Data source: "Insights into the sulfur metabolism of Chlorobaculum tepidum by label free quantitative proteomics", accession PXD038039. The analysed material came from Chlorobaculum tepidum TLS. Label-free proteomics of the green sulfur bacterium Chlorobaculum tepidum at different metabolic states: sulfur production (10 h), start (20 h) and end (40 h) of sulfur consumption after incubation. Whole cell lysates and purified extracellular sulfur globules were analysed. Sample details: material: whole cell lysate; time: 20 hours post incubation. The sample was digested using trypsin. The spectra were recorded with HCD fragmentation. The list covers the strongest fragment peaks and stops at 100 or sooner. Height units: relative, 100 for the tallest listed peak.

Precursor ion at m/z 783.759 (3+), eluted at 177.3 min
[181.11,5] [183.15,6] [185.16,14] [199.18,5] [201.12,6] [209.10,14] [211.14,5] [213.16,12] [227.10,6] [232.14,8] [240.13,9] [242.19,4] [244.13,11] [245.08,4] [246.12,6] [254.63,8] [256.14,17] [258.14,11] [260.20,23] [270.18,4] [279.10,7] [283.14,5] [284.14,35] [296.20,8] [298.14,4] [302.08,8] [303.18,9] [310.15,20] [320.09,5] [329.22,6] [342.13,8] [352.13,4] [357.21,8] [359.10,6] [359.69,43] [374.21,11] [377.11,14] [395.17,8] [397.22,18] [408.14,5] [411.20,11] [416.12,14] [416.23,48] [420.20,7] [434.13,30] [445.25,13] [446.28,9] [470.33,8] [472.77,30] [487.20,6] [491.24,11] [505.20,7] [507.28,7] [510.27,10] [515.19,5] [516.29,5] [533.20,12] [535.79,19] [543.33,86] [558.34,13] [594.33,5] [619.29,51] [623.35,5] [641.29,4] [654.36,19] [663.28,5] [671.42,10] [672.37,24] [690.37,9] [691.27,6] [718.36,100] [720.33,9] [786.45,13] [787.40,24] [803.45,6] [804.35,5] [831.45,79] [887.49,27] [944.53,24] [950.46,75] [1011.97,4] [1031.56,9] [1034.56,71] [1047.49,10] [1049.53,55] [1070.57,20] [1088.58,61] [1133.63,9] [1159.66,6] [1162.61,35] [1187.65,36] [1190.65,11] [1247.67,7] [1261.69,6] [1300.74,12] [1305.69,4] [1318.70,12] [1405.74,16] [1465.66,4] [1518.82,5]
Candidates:
#1 HAPNAQVLLSGVLVYDEPWLK - 99%
PTMs: none; Chemical formula: C110H169N27O30; Protein: Ribosomal protein L11 methyltransferase (prmA, Q8KG70); Residues: 241-261; Taxon: Chlorobaculum tepidum
Ion assignments: 181.11 a2, 185.16 int. VL-CO, 201.12 int. LS, 209.10 b2, 213.16 int. VL, 227.10 int. EP, 240.13 int. LSG-H2O, 242.19 y2-H2O, 244.13 int. SGV, 245.08 int. DE, 246.12 b5(2+), 256.14 int. PW-CO, 258.14 int. LSG, 260.20 y2, 270.18 int. GVL, 279.10 int. YD, 283.14 int. APN, 284.14 int. PW, 310.15 b6(2+), 342.13 int. DEP, 357.21 int. LSGV, 359.69 b7(2+), 397.22 int. PWL, 408.14 int. YDE, 411.20 int. PNAQ, 416.23 b8(2+), 420.20 b4, 446.28 y3, 472.77 b9(2+), 491.24 b5, 507.28 b10-H2O(2+), 510.27 int. PNAQV, 516.29 b10(2+), 535.79 b11-H2O(2+), 543.33 y4, 594.33 b12(2+), 619.29 b6, 623.35 int. PNAQVL, 654.36 y5-H2O, 672.37 y5, 690.37 a7, 718.36 b7, 787.40 y6, 803.45 a8, 831.45 b8, 944.53 b9, 950.46 y7, 1031.56 b10, 1049.53 y8, 1070.57 b11-H2O, 1088.58 b11, 1159.66 a12, 1162.61 y9, 1187.65 b12, 1261.69 y10, 1300.74 b13, 1318.70 y11, 1405.74 y12, 1518.82 y13